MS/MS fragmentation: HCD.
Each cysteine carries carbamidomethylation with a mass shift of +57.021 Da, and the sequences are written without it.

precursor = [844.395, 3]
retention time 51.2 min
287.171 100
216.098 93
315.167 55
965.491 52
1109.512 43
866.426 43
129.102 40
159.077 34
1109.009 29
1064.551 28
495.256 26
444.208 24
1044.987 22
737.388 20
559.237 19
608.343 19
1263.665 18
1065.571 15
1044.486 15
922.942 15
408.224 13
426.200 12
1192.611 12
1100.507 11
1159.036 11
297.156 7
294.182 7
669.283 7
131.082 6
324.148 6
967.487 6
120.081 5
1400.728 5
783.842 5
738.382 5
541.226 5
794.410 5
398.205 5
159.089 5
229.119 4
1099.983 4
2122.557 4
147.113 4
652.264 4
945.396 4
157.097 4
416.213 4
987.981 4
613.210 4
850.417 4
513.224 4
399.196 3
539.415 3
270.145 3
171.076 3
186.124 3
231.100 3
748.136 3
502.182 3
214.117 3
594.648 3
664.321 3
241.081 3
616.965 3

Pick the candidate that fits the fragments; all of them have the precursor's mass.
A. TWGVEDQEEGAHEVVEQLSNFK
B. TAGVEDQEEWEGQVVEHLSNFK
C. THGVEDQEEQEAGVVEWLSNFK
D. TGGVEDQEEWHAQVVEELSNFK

Best fit: D

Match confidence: 0.99
Fragment ions: 120.081 is immonium F, 129.102 is y1-H2O, 131.082 is a2, 147.113 is y1, 157.097 is internal GV, 159.077 is b2, 159.089 is immonium W, 214.117 is internal GGV, 216.098 is b3, 229.119 is internal VE, 287.171 is a4, 294.182 is y2, 297.156 is b4-H2O, 315.167 is b4, 324.148 is internal WH, 408.224 is y3, 416.213 is a5, 426.200 is b5-H2O, 444.208 is b5, 495.256 is y4, 502.182 is internal EDQE, 541.226 is b6-H2O, 559.237 is b6, 608.343 is y5, 669.283 is b7-H2O, 737.388 is y6, 783.842 is b14++, 866.426 is y7, 922.942 is y15++, 965.491 is y8, 1044.486 is y17++, 1044.987 is y17++ iso1, 1064.551 is y9, 1100.507 is y18-NH3++, 1109.009 is y18++, 1109.512 is y18++ iso1, 1192.611 is y10, 1263.665 is y11, 1400.728 is y12